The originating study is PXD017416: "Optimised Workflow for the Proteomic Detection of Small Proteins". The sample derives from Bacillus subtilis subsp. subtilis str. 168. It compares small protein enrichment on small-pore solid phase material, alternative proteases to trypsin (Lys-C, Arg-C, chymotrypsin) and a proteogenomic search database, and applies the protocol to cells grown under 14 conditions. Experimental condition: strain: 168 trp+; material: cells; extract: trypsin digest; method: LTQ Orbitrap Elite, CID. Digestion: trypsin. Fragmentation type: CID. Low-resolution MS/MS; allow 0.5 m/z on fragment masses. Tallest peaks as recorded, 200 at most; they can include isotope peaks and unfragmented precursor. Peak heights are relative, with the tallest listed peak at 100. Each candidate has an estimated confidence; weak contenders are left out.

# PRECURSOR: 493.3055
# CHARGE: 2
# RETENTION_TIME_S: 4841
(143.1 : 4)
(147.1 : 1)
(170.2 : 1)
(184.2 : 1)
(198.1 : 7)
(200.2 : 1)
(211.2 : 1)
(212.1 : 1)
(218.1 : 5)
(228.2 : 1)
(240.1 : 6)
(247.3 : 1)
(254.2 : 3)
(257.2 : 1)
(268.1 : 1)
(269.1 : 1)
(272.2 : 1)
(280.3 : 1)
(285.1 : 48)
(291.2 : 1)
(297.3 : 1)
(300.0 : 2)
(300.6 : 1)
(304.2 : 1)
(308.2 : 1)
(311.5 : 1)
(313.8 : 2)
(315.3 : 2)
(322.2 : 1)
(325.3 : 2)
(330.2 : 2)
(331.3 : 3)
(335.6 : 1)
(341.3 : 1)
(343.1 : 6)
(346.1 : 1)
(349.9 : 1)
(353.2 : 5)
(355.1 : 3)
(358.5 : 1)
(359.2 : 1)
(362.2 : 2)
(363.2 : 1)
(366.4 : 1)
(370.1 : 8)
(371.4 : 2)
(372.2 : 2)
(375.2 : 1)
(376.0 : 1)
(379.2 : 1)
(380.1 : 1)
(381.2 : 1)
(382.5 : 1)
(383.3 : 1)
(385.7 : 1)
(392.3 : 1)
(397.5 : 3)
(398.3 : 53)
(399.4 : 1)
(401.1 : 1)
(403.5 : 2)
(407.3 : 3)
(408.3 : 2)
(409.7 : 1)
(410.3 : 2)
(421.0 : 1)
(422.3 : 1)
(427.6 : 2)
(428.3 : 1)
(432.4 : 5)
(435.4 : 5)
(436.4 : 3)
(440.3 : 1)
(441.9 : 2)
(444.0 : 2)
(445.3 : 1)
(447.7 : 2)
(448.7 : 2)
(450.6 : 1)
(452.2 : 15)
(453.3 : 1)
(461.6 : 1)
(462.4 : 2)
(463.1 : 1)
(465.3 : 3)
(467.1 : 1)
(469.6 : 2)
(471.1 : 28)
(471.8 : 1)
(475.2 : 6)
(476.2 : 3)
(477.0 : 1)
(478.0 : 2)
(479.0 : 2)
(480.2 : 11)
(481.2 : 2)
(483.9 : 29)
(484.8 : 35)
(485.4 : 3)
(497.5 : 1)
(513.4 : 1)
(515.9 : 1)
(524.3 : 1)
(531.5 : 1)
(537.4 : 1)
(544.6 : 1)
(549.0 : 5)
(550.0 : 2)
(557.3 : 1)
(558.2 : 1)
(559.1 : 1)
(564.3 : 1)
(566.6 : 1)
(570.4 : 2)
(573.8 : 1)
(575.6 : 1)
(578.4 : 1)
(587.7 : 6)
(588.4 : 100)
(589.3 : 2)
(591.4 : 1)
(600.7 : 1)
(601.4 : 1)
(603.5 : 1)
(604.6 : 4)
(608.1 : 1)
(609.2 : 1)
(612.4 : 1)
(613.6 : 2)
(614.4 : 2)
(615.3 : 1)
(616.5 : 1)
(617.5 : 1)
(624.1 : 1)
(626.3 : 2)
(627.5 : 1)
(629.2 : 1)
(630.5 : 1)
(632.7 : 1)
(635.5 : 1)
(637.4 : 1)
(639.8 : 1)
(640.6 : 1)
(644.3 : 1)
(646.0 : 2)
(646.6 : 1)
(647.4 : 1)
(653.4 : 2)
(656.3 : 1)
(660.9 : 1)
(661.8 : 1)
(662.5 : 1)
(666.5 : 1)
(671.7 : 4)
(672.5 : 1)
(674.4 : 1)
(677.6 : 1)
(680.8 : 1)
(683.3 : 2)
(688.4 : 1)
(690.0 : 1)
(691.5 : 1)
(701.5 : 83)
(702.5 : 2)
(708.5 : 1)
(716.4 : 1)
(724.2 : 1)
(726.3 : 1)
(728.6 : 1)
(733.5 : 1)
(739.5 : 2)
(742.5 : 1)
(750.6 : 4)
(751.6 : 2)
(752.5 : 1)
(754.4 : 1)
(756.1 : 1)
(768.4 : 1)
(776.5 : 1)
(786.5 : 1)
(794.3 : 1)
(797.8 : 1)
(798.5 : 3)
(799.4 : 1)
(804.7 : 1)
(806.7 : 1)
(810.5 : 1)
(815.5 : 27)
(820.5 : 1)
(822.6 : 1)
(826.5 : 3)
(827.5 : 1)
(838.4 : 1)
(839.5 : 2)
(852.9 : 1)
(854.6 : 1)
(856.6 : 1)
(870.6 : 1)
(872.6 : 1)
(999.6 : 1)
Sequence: (cam)-LNIVGTLAK [likely]
Observed mass: 984.596 Da
Fragment matches: y2 218.1, y3 331.3, y4 432.4, y6 588.4, y7 701.5, y8 815.5, b2 285.1, b3 398.3, b8 839.5, y6-H2O 570.4, y8-NH3 798.5, b4-NH3 480.2, a1 143.1, prec-H2O^2 484.8, b3+i 399.4, b4-NH3+i 481.2, y6+i 589.3, y7+i 702.5, y8-NH3+i 799.4